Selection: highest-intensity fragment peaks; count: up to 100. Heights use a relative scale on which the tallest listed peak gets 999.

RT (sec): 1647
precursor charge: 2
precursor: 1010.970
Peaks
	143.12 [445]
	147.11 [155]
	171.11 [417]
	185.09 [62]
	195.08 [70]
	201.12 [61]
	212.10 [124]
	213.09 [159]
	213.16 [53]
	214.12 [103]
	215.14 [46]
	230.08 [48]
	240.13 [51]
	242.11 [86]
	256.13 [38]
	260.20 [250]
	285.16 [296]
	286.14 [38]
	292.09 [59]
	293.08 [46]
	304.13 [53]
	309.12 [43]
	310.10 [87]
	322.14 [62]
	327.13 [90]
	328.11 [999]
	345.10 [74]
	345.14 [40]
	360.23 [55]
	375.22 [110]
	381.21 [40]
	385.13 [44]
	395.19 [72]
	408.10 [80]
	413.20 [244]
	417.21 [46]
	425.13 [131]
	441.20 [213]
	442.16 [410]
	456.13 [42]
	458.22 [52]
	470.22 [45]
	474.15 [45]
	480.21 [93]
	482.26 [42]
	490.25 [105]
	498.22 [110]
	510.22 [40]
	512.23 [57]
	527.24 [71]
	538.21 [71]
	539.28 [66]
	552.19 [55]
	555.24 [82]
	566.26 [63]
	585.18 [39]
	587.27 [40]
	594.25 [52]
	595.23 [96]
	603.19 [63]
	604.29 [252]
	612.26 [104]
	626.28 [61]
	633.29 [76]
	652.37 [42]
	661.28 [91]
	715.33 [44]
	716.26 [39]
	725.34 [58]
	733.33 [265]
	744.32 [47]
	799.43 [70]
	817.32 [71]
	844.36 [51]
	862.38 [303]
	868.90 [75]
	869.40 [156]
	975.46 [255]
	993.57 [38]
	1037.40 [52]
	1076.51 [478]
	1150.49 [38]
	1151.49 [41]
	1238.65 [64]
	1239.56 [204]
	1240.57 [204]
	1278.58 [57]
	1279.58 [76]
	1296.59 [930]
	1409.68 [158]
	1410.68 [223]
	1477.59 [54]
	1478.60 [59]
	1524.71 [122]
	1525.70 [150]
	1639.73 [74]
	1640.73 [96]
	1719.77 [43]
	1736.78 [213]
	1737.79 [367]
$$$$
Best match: AVNPDDIGYTLEENDDIK
Certainty: almost certain, 99%
PTMs: none | Formula: C86H133N21O35 | Theoretical neutral mass: 2019.9273 Da | Intensity explained: 77% | Backbone bonds with an ion: 16 of 17 | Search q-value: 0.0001 | Order not shown by the fragments: A1-V2
Interpreted peaks: 328.11 -> int(PDD), 1296.59 -> y11, 1076.51 -> y9, 143.12 -> a2, 171.11 -> b2, 442.16 -> int(NPDD), 1737.79 -> y15 isotope, 862.38 -> y7, 285.16 -> b3, 733.33 -> y6, 975.46 -> y8, 604.29 -> y5, 260.20 -> y2, 1410.68 -> y12 isotope, 441.20 -> int(PDDI), 1736.78 -> y15, 1240.57 -> y10 isotope, 1239.56 -> y10, 213.09 -> int(PD), 1409.68 -> y12, 869.40 -> y15^2 isotope, 147.11 -> y1, 1525.70 -> y13 isotope, 212.10 -> int(NP), 1524.71 -> y13, 498.22 -> int(PDDIG), 375.22 -> y3, 490.25 -> y4, 612.26 -> b6, 214.12 -> int(VN), 595.23 -> b6-NH3, 1640.73 -> y14 isotope, 480.21 -> b5-NH3, 661.28 -> int(PDDIGY), 327.13 -> int(NPD), 1279.58 -> y11-H2O isotope, 868.90 -> y15^2, 1639.73 -> y14, 345.10 -> int(NDD), 322.14 -> int(GYT), 185.09 -> int(PD-CO), 725.34 -> b7, 1278.58 -> y11-H2O, 304.13 -> int(GYT-H2O), 594.25 -> b6-H2O, 844.36 -> y7-H2O, 230.08 -> int(ND), 215.14 -> int(TL), 474.15 -> int(ENDD), 715.33 -> y6-H2O, 1719.77 -> y15-NH3, 587.27 -> y5-NH3, 286.14 -> int(DIG)

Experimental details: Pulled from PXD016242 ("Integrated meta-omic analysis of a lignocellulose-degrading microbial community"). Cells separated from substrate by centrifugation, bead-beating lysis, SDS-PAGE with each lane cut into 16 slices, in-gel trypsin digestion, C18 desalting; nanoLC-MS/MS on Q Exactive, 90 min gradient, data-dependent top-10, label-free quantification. The sample: organism: SEM1b microbial consortium (Ruminiclostridium thermocellum, Coprothermobacter proteolyticus, Methanothermobacter thermautotrophicus and others); material: cells from culture; medium: spruce cellulose medium; time: 18 h. The peptides come from proteins digested with trypsin. MS instrument: Q Exactive | fragmentation: HCD.